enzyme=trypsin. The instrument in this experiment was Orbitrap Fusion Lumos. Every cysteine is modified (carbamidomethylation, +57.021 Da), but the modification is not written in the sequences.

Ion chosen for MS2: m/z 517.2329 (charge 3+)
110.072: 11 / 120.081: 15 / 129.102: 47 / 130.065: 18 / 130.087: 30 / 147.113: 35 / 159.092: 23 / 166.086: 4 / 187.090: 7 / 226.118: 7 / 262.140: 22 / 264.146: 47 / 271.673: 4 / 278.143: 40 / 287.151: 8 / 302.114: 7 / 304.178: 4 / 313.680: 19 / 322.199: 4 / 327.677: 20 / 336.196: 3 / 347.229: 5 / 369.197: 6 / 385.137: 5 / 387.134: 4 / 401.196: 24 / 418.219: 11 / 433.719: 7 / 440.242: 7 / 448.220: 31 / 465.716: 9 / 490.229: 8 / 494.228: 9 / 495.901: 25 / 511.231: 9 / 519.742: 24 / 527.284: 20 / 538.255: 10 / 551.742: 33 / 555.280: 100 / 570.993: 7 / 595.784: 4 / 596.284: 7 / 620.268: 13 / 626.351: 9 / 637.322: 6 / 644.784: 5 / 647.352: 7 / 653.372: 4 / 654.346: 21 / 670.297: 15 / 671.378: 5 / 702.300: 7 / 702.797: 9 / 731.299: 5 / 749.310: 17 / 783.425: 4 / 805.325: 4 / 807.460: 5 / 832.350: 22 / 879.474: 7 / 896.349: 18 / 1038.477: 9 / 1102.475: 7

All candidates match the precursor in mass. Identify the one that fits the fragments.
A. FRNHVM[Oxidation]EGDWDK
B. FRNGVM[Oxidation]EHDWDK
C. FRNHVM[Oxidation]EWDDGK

A - FRNHVM[Oxidation]EGDWDK. Count of matched b and y ions: 19 for A, 10 for B and 13 for C.

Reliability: very high, 99%
Identified fragments: 110.07 [imm(H)], 120.08 [imm(F)], 129.10 [y1-H2O+], 130.09 [y1-NH3+], 147.11 [y1+], 159.09 [imm(W)], 262.14 [y2+], 278.14 [b4++], 287.15 [b2-NH3+], 302.11 [int(DW)], 304.18 [b2+], 327.68 [b5++], 401.20 [b6++], 418.22 [b3+], 448.22 [y3+], 465.72 [b7++], 494.23 [b8++], 495.90 [p-CH4SO+++], 511.23 [p-H2O+++], 527.28 [a4+], 538.26 [b4-NH3+], 551.74 [b9++], 555.28 [b4+], 620.27 [y5+], 626.35 [a5+], 637.32 [b5-NH3+], 644.78 [b10++], 654.35 [b5+], 702.30 [b11++], 702.80 [b11++ 13C], 731.30 [y6-H2O+], 749.31 [y6+], 832.35 [y7-CH4SO+], 896.35 [y7+], 1038.48 [b9-CH4SO+], 1102.48 [b9+]